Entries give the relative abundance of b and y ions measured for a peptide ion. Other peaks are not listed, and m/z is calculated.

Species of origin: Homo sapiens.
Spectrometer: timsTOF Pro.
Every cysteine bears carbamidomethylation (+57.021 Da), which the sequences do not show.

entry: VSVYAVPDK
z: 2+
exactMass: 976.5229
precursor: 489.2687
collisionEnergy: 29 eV
mz_values: [262.1397,359.1925,458.2609,520.2766,529.2980,692.3614,791.4298,878.4618]
intensity_values: [26,100,27,8,29,56,23,23]
label: ["y2","y3","y4","b5","y5","y6","y7","y8"]

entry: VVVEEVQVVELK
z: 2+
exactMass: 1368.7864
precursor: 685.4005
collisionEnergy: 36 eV
mz_values: [298.2125,427.2551,488.3079,556.2977,587.3763,655.3661,715.4349,783.4247,814.5033,882.4931,943.5459,1072.5885,1110.6041,1171.6569]
intensity_values: [57,79,49,58,100,74,53,45,74,47,75,40,47,56]
label: ["b3","b4","y4","b5","y5","b6","y6","b7","y7","b8","y8","y9","b10","y10"]

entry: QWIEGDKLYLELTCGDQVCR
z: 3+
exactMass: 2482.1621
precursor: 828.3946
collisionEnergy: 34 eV
mz_values: [335.1496,428.2292,434.2180,447.6815,623.8270,675.8107,677.3035,734.3250,744.8903,795.4141,894.3557,995.4033,1028.4773,1085.0194]
intensity_values: [100,87,67,92,85,51,45,64,61,72,43,42,68,47]
label: ["y2","b3","y3","y7(2+)","b10(2+)","y11(2+)","y5","y6","b12(2+)","b13(2+)","y7","y8","y17(2+)","y18(2+)"]

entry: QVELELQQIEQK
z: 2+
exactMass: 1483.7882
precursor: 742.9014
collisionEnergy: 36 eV
mz_values: [275.1714,404.2140,470.2609,599.3035,645.3566,712.3876,773.4152,886.4993,968.5048,1015.5419,1081.5887,1128.6260,1210.6313,1257.6685]
intensity_values: [38,64,52,41,40,38,100,95,44,33,30,43,33,36]
label: ["y2","y3","b4","b5","y5","b6","y6","y7","b8","y8","b9","y9","b10","y10"]

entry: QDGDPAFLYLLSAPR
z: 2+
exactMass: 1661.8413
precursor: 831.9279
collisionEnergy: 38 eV
mz_values: [272.1717,343.2088,416.1412,430.2408,543.3250,584.2311,656.4090,731.2995,819.4723,844.3835,932.5564,1007.4469,1079.6248,1120.5310,1150.6619,1247.7147,1534.7900]
intensity_values: [52,80,89,59,46,57,70,73,100,39,25,48,17,63,20,23,36]
label: ["y2","y3","b4","y4","y5","b6","y6","b7","y7","b8","y8","b9","y9","b10","y10","y11","y14"]

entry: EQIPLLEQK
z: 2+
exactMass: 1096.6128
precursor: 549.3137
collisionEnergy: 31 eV
mz_values: [258.1085,275.1714,371.1925,404.2140,517.2980,581.3293,630.3821,694.4134,727.4349,823.4560,840.5189]
intensity_values: [60,57,38,60,60,43,23,49,100,31,28]
label: ["b2","y2","b3","y3","y4","b5","y5","b6","y6","b7","y7"]

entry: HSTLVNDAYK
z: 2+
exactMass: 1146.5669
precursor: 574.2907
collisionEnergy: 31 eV
mz_values: [439.2299,538.2984,610.2831,709.3515,767.3682,822.4356,838.4053,923.4833,1010.5153]
intensity_values: [34,22,18,100,39,34,52,45,83]
label: ["b4","b5","y5","y6","b7","y7","b8","y8","y9"]

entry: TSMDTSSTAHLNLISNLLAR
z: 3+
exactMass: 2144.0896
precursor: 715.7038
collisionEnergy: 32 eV
mz_values: [359.2401,435.1544,472.3242,536.2021,586.3671,632.3802,667.8988,673.3992,710.2662,736.8561,786.4832,805.4547,855.9785,899.5673,913.4919,979.0122,1013.6102,1022.5282,1126.6942,1263.7532,1334.7903,1359.6208]
intensity_values: [19,39,29,56,16,27,25,33,17,12,20,38,100,25,36,26,17,21,10,7,13,10]
label: ["y3","b4","y4","b5","y5","y11(2+)","y12(2+)","y6","b7","b14(2+)","y7","y15(2+)","y16(2+)","y8","y17(2+)","y18(2+)","y9","y19(2+)","y10","y11","y12","b13"]

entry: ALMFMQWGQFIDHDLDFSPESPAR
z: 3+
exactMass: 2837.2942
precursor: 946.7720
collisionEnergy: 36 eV
mz_values: [316.1689,463.2374,594.2778,656.3362,722.3364,743.3339,799.8759,803.3707,873.4101,890.4366,908.4157,917.4262,965.4372,965.9501,1058.9897,1093.4957,1123.0190,1140.5162,1188.5393,1262.0735,1327.5938,1332.5985]
intensity_values: [44,38,10,44,38,34,63,56,31,4,43,27,16,66,32,33,42,27,100,46,16,46]
label: ["b3","b4","b5","y6","b6","y13(2+)","y14(2+)","b13(2+)","y15(2+)","y8","b7","b15(2+)","b8","y17(2+)","y18(2+)","b9","y19(2+)","b19(2+)","y20(2+)","y21(2+)","y22(2+)","b23(2+)"]

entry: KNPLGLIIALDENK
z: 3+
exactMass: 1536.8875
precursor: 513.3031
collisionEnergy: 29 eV
mz_values: [243.1452,261.1557,340.1979,390.1983,425.2815,453.2820,505.2253,510.3035,618.3093,623.3875,689.3464,736.4716,802.4305,849.5557,915.5146,920.5928,1033.6769,1085.6201]
intensity_values: [8,22,6,9,8,13,41,28,22,66,100,92,51,11,9,12,6,5]
label: ["b2","y2","b3","y3","b8(2+)","b4","y4","b5","y5","b6","y6","b7","y7","b8","y8","b9","b10","y10"]